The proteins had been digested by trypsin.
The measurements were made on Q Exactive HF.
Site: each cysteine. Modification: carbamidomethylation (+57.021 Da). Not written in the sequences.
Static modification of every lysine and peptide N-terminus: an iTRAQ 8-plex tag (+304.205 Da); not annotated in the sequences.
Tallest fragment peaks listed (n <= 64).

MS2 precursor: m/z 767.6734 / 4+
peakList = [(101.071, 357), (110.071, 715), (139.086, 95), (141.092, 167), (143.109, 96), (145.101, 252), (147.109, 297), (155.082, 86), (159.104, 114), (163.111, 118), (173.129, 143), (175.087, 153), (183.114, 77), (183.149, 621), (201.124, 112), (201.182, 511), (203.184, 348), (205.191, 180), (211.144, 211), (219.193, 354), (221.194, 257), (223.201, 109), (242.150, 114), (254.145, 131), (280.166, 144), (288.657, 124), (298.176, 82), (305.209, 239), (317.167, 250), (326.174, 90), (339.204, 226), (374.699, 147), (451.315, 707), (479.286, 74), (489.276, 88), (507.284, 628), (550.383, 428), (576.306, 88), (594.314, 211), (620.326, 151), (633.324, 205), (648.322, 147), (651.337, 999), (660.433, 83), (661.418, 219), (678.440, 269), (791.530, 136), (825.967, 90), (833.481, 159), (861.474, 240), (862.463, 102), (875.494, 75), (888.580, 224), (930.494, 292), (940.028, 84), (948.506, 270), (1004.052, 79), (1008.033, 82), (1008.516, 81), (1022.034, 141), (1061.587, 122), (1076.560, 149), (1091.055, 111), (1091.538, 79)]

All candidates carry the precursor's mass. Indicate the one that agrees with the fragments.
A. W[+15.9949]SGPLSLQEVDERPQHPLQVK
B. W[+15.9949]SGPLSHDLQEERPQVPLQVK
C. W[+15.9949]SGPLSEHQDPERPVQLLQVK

The answer is A. Count of matched b and y ions: 16 for A, 10 for B and 9 for C.

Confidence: 0.90
Fragment assignments:
651.337 → b3
110.071 → immonium H
451.315 → y1
507.284 → b1
183.149 → internal PL-28
550.383 → y2
101.071 → immonium Q
930.494 → b6-18
948.506 → b6
678.440 → y3
861.474 → b5
305.209 → tag ion
339.204 → internal PLQ
888.580 → y5
661.418 → y3-17
211.144 → internal PL
594.314 → b2
633.324 → b3-18
833.481 → a5
280.166 → internal PLS-18
173.129 → internal LS-28
1022.034 → b15(2+)
791.530 → y4
1061.587 → b7
242.150 → internal LQ
201.124 → internal LS
825.967 → y11(2+)
576.306 → b2-18
155.082 → internal GP
940.028 → y13(2+)
660.433 → y3-18
298.176 → internal PLS
1004.052 → y14(2+)
183.114 → internal LS-18
875.494 → y12(2+)
479.286 → a1